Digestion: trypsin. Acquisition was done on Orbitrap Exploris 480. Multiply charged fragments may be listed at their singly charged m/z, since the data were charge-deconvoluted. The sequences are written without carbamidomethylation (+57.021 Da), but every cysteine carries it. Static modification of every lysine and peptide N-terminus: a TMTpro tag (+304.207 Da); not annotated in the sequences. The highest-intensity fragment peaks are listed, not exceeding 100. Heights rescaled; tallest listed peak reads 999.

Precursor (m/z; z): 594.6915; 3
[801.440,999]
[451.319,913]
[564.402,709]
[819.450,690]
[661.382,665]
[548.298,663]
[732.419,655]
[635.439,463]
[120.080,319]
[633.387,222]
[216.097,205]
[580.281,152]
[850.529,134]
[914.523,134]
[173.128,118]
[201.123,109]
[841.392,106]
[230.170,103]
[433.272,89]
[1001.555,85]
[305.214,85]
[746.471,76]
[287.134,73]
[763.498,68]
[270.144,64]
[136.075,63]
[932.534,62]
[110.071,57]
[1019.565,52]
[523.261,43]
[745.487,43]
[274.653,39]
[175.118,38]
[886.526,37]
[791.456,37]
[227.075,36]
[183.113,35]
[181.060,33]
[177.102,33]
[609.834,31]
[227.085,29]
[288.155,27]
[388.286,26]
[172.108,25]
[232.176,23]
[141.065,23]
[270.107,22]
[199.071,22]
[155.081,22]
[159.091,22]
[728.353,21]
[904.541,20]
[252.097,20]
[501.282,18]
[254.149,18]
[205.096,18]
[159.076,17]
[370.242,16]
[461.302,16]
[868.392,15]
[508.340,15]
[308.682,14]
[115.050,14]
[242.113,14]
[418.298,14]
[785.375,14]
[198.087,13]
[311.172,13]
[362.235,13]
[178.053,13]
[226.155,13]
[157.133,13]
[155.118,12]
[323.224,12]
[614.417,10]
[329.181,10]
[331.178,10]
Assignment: QDIASISQALK 99%
Modified residues: only the fixed ones
Calculated monoisotopic mass: 1781.0544 Da
Cleavages seen: 10 of 10
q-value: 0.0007
Residues the ladder does not order: none
Fragment annotation:
141.065 → internal-AS-H2O
159.076 → internal-AS
173.128 → internal-SI-CO
183.113 → internal-SI-H2O
198.087 → internal-SQ-H2O
201.123 → internal-SI
216.097 → internal-SQ
270.144 → internal-SIS-H2O
287.134 → internal-SQA
288.155 → internal-SIS
305.214 → whole tag
311.172 → internal-ISQ-H2O
329.181 → internal-ISQ
433.272 → b1
451.319 → y1
548.298 → b2
564.402 → y2
633.387 → a3
635.439 → y3
661.382 → b3
732.419 → b4
745.487 → y4-H2O
746.471 → y4-NH3
763.498 → y4
791.456 → a5
801.440 → b5-H2O
819.450 → b5
850.529 → y5
904.541 → a6
914.523 → b6-H2O
932.534 → b6
1001.555 → b7-H2O
1019.565 → b7